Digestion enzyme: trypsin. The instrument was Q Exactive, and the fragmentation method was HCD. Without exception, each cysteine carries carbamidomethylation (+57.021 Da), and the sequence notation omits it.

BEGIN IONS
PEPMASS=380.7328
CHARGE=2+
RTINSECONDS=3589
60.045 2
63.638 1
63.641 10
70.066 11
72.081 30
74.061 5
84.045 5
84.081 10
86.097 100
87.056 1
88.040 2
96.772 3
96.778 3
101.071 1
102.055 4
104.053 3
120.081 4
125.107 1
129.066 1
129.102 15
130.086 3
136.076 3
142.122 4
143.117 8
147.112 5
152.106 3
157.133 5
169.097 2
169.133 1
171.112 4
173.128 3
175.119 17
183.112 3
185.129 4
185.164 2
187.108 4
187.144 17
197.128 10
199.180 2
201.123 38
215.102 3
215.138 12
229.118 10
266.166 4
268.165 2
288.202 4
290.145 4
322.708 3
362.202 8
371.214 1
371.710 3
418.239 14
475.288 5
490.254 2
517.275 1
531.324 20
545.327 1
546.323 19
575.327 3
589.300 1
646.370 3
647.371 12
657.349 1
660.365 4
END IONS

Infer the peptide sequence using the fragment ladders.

Precursor (2+) at m/z 380.7328: neutral mass 759.451 Da.

Start at 19.018 (water plus a proton) and follow the y series from the C-terminus:
y1 147.112: +128.094 = K
y? 362.202: +215.090 = perhaps N + T, or Q + S (order unknown)
y? 475.288: +113.086 = L/I
y? 546.323: +71.035 = A
y? 647.371: +101.048 = T
Last y ion to MH+: 113.09 = L/I

These steps get as far as LTAL<gap 215.090>K, leaving the gaps open. Mass does not tell L from I, so L stands for either.

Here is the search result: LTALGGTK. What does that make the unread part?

215.090 = GGT (calculated 215.091)
Calculated mass 759.449 Da; observed 759.451 Da.

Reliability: very high
Marked peaks: y1+ at 147.11, y4+ at 362.20, y5+ at 475.29, y6+ at 546.32, y7+ at 647.37, b2+ at 215.14, y1-H2O+ at 129.10, y1-NH3+ at 130.09, b2-H2O+ at 197.13, b3-H2O+ at 268.17, a2+ at 187.14, imm T at 74.06, imm K-NH3 at 84.08, imm L/I at 86.10